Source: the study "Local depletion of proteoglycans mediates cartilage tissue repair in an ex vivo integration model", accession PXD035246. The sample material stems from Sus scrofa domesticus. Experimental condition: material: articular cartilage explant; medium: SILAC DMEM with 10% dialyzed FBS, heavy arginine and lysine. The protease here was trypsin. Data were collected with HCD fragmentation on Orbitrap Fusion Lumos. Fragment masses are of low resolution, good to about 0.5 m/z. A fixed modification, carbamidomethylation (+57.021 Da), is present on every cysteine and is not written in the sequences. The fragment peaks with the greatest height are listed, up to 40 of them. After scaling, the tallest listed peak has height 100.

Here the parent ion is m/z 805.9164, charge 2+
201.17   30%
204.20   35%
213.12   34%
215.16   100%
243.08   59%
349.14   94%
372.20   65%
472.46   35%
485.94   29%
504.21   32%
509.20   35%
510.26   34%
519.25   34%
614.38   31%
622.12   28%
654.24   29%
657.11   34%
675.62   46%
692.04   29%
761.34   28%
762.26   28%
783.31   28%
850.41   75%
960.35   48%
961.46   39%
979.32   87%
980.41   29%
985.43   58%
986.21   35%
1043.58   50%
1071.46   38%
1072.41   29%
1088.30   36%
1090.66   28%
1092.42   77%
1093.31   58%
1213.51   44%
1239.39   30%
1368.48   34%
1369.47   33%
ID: IEEFLEEVLCPPK(+8.01)
Reliability: very high, 99%
PTMs: a heavy SILAC label on K13 | Molecular formula: C67[13C]6H115N13[15N]2O23S | Error: +1.8 ppm | Share of listed intensity explained: 52% | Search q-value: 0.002 | Protein: Chloride intracellular channel protein (CLIC4, A0A0B8RZN4) | Residues: 91-103 | Residues whose order the peaks leave open: I1-E2, E7-V8, P11-K13
What each peak is:
a2	215.16
y3	349.14
y8	979.32
y9	1092.42
y7	850.41
b3	372.20
b2	243.08
y9 M+1	1093.31
y4	509.20
b4	519.25
y11	1368.48
y11 M+1	1369.47
b5-H2O	614.38
y10	1239.39
y8 M+1	980.41
b6	761.34
y5	622.12